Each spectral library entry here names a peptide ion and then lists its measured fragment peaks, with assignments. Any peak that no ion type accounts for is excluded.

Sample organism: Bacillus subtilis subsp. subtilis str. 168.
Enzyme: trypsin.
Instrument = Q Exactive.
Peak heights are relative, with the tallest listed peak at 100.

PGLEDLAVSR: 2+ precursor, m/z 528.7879
102.055 ... 2 = imm. E
112.087 ... 2 = imm. R-NH3
127.087 ... 16 = a2
143.118 ... 12 = int(GL-CO)
155.081 ... 96 = b2
158.093 ... 2 = y1-NH3
171.112 ... 5 = int(GL)
175.119 ... 19 = y1
187.107 ... 2 = int(VS)
215.139 ... 3 = int(LE-CO)
240.170 ... 6 = a3
243.135 ... 2 = int(LE)
245.125 ... 5 = y2-NH3
262.151 ... 9 = y2
268.165 ... 25 = b3
300.155 ... 2 = int(GLE)
358.162 ... 3 = int(LED)
361.218 ... 5 = y3
397.209 ... 12 = b4
432.256 ... 27 = y4
494.224 ... 3 = b5-H2O
512.234 ... 10 = b5
545.341 ... 47 = y5
660.367 ... 36 = y6
771.395 ... 3 = y7-H2O
789.411 ... 42 = y7
902.492 ... 31 = y8
959.517 ... 100 = y9
Assignment confidence: 0.90

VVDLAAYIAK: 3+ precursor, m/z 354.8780
129.103 ... 34 = y1-H2O
130.087 ... 20 = y1-NH3
136.076 ... 100 = imm. Y
147.113 ... 47 = y1
157.134 ... 7 = int(LA-CO)
171.150 ... 27 = a2
185.129 ... 11 = int(LA)
187.108 ... 4 = int(VD-CO)
199.145 ... 16 = b2
200.140 ... 9 = y2-H2O
201.124 ... 25 = y2-NH3
207.113 ... 15 = int(AY-CO)
215.103 ... 5 = int(VD)
218.150 ... 71 = y2
229.118 ... 14 = int(DL)
235.108 ... 14 = int(AY)
249.160 ... 21 = int(YI-CO)
277.155 ... 10 = int(YI)
300.157 ... 18 = int(DLA)
306.145 ... 3 = int(AAY)
314.171 ... 75 = b3
328.187 ... 10 = int(VDL)
331.234 ... 34 = y3
348.192 ... 8 = int(AYI)
371.191 ... 6 = int(DLAA)
399.224 ... 7 = int(VDLA)
427.256 ... 8 = b4
494.298 ... 21 = y4
565.335 ... 17 = y5
636.369 ... 5 = y6
Assignment confidence: 0.99

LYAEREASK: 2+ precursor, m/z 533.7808
129.103 ... 67 = y1-H2O
130.087 ... 33 = y1-NH3
136.076 ... 58 = imm. Y
147.113 ... 67 = y1
216.134 ... 22 = y2-H2O
234.145 ... 75 = y2
249.160 ... 47 = a2
277.156 ... 11 = b2
305.182 ... 100 = y3
395.711 ... 3 = y7²⁺
790.411 ... 47 = y7
953.471 ... 48 = y8
Assignment confidence: 0.95

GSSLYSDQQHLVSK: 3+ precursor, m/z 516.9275
101.071 ... 6 = imm. Q
110.072 ... 6 = imm. H
117.066 ... 22 = a2
127.049 ... 4 = b2-H2O
129.102 ... 55 = y1-H2O
130.086 ... 21 = y1-NH3
136.076 ... 100 = imm. Y
145.060 ... 11 = b2
147.113 ... 40 = y1
214.082 ... 28 = b3-H2O
215.138 ... 8 = y4-NH3²⁺
216.134 ... 10 = y2-H2O
234.144 ... 41 = y2
327.165 ... 6 = b4-H2O
333.212 ... 13 = y3
350.221 ... 3 = int(HLV)
446.297 ... 15 = y4
583.358 ... 14 = y5
1041.522 ... 8 = y9
Assignment confidence: 0.99

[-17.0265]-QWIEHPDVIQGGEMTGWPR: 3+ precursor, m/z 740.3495
101.071 ... 24 = imm. Q
102.055 ... 10 = imm. E
104.054 ... 13 = imm. M
110.072 ... 17 = imm. H
115.050 ... 7 = int(GG)
158.092 ... 5 = y1-NH3
159.077 ... 6 = int(TG)
159.092 ... 9 = imm. W
175.119 ... 16 = y1
186.088 ... 8 = int(QG)
187.071 ... 10 = int(GE)
242.151 ... 11 = int(IQ)
243.109 ... 5 = int(QGG)
244.094 ... 16 = int(GGE)
255.144 ... 13 = y2-NH3
272.172 ... 63 = y2
411.205 ... 4 = b3
458.255 ... 9 = y3
515.272 ... 55 = y4
616.320 ... 46 = y5
643.807 ... 4 = b11²⁺
649.311 ... 14 = a5
677.309 ... 28 = b5
747.363 ... 45 = y6
876.403 ... 4 = y7
889.388 ... 40 = b7
933.429 ... 15 = y8
960.454 ... 27 = a8
988.453 ... 96 = b8
990.450 ... 100 = y9
1100.499 ... 22 = y10-H2O
1101.532 ... 38 = b9
1118.507 ... 22 = y10
1229.588 ... 11 = b10
1472.686 ... 4 = b13
Assignment confidence: 0.99